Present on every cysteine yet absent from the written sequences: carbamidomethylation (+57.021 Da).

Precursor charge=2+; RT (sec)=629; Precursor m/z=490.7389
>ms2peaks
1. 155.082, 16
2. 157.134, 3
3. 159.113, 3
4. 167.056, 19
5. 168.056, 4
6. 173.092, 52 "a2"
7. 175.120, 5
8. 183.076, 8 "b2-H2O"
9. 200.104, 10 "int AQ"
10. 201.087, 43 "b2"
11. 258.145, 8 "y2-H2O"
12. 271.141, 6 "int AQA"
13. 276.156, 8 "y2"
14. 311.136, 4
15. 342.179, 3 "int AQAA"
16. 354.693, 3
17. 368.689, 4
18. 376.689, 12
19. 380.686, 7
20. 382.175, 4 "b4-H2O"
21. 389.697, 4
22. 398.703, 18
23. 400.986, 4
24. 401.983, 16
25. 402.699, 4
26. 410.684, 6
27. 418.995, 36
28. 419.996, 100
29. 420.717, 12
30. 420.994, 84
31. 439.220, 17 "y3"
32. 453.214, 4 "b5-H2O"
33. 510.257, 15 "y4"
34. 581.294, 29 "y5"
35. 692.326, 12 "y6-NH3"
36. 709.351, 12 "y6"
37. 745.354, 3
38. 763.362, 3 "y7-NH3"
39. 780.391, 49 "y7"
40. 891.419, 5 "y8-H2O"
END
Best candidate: AEAQAAYEK (confidence 0.99)
Mods: none
Molecular formula: C42H65N11O16
Calculated mass: 979.4611 Da
Precursor error: +2.2 ppm
Matched intensity: 44%
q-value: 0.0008
Measured neutral mass: 979.463 Da
Residues whose order the peaks leave open: A1-E2, E8-K9

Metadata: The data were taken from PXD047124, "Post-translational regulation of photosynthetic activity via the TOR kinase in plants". Species: Nicotiana benthamiana. Conditions of this sample: material: leaf. Proteolysis was carried out with trypsin. Fragmentation was carried out by HCD, with Q Exactive as the instrument.